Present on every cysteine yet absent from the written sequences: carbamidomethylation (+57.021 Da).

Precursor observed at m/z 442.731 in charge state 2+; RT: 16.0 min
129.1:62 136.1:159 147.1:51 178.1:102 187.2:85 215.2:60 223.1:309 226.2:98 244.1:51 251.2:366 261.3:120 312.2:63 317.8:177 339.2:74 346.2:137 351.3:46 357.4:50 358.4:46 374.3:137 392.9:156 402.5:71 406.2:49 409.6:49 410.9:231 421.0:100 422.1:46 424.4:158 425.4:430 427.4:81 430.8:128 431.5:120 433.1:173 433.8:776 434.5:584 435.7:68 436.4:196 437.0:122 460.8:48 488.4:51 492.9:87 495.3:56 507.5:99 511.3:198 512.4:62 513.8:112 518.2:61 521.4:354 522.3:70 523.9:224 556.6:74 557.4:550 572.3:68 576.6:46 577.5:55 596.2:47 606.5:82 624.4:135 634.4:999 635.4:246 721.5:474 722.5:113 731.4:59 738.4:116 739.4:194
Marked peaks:
147.1 y1
261.3 y2
374.3 y3
521.4 y4
634.4 y5
317.8 y5++
721.5 y6
251.2 b2
511.3 b4
624.4 b5
738.4 b6
129.1 y1-H2O
244.1 y2-NH3
357.4 y3-NH3
346.2 b3-H2O
606.5 b5-H2O
223.1 a2
433.8 p-H2O++
512.4 b4 isotope
522.3 y4 isotope
635.4 y5 isotope
722.5 y6 isotope
Putative peptide: YSIM(ox)INK - 0.95; YSIM(ox)LNK - 0.05
Leucine and isoleucine cannot be told apart here.
Modifications: oxidation on M4
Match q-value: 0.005
Neutral mass: 883.447 Da
Stretches of unproven order: none

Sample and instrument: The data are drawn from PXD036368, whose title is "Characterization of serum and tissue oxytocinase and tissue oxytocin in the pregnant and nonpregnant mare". The sample was obtained from Equus caballus. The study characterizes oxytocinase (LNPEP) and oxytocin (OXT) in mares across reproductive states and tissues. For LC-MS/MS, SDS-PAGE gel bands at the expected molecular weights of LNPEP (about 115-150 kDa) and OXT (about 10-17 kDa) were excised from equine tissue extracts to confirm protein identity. Enzymatic digestion was performed using trypsin. Instrument | Orbitrap Fusion. Fragment tolerance: 0.5 m/z.